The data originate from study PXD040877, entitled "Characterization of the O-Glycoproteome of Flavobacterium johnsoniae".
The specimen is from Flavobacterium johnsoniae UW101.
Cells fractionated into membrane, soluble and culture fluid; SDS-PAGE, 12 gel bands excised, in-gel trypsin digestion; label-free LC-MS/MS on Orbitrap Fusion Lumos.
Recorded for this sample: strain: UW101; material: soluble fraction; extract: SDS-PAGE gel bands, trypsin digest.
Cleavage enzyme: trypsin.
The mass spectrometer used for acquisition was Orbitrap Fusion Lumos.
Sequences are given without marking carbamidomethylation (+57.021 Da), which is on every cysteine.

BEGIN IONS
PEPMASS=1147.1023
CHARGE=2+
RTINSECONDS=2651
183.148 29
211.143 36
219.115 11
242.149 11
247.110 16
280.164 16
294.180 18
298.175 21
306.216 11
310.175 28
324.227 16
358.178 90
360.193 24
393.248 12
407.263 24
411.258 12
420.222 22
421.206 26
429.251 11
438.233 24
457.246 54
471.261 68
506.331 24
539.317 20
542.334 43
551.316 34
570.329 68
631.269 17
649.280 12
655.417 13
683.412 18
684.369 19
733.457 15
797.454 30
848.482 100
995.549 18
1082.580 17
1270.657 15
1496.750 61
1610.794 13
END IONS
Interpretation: LPIM(+15.99)VLNPESTSFPSIIQYK
ID confidence: very high, 99%
Modified residues: oxidation on M4 | Molecular formula: C106H169N23O31S | Calculated mass: 2292.2076 Da | Mass error: -7.6 ppm | Intensity explained: 95% | Bond coverage: 13 of 19 | From protein: Alanine racemase (Fjoh_1318, A5FKC2) | Protein positions: 533-552 | Precursor neutral mass: 2292.190 Da | Residues whose order the peaks leave open: L1-P2, P8-E9, S10-T11, P14-I16, Y19-K20
Annotation: a2 (183.148) | b2 (211.143) | internal-M(+15.99)V-CO (219.115) | internal-IQ (242.149) | internal-M(+15.99)V (247.110) | internal-PSI-H2O (280.164) | internal-PSI (298.175) | b3-H2O (306.216) | y2 (310.175) | b3 (324.227) | internal-PIM(+15.99) (358.178) | internal-IM(+15.99)V (360.193) | b4-CH4SO (407.263) | internal-PSII (411.258) | y3-H2O (420.222) | y3-NH3 (421.206) | y3 (438.233) | internal-PIM(+15.99)V (457.246) | b4 (471.261) | b5-CH4SO (506.331) | internal-PSIIQ (539.317) | a5 (542.334) | y4 (551.316) | b5 (570.329) | internal-PESTSF (649.280) | a6 (655.417) | b6 (683.412) | internal-PIM(+15.99)VLN (684.369) | b7-CH4SO (733.457) | b7 (797.454) | y7 (848.482) | y8 (995.549) | y9 (1082.580) | y11 (1270.657) | y13 (1496.750) | y14 (1610.794)